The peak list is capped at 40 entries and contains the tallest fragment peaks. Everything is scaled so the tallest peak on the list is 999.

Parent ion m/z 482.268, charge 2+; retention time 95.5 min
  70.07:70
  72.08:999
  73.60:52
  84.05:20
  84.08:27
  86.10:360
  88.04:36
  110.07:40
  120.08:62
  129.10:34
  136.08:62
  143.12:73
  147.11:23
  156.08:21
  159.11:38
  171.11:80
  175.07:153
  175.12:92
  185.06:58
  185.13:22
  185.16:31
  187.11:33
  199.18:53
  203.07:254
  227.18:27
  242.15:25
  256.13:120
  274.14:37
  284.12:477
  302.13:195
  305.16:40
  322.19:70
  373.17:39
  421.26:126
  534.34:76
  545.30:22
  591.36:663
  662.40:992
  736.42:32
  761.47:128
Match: DSVAGLVFR (0.99)
Mods: none; Chemical formula: C43H70N12O13; Monoisotopic mass: 962.5185 Da; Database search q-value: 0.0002; Protein's organism: Drosophila melanogaster; Neutral mass: 962.521 Da; Residues the ladder does not order: D1-S2
Peak annotations: 175.12 y1; 322.19 y2; 421.26 y3; 534.34 y4; 591.36 y5; 662.40 y6; 761.47 y7; 203.07 b2; 302.13 b3; 373.17 b4; 305.16 y2-NH3; 185.06 b2-H2O; 284.12 b3-H2O; 88.04 a1; 175.07 a2; 274.14 a3; 143.12 internal VA-CO; 159.11 internal SV-CO; 171.11 internal VA; 187.11 internal SV; 242.15 internal AGL; 72.08 imm V; 86.10 imm L/I; 120.08 imm F

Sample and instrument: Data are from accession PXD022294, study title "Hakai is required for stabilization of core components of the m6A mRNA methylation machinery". Species: Drosophila melanogaster. Protein cleavage by trypsin. Run on Q Exactive Plus, fragmented with HCD.